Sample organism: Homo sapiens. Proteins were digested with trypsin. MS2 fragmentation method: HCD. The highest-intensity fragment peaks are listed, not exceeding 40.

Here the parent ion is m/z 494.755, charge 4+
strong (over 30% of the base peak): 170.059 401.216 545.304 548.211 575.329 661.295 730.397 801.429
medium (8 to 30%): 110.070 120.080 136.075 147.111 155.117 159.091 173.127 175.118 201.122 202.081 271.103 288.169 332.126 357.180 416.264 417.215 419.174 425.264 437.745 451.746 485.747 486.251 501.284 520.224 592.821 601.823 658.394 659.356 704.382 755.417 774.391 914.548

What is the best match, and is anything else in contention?
RDM[+15.9949]ELLSNSLAAYAHIR
ID confidence: confident, 99%

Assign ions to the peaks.
immonium H = 110.070, immonium Y = 136.075, internal LS-CO = 173.127, y1+ = 175.118, internal LS = 201.122, internal SN = 202.081, y7++ = 401.216, b3+ = 419.174, y3+ = 425.264, y9++ = 501.284, b4+ = 548.211, y11-H2O++ = 592.821, y11++ = 601.823, y5+ = 659.356, b5+ = 661.295, y6+ = 730.397, b6+ = 774.391, y7+ = 801.429

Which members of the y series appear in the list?
y1, y3, y5, y6, y7, y9 and y11.

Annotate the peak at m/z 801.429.
Ion: y7+. m/z: 801.429. Corresponds to the last 7 residues (AAYAHIR), charge 1+.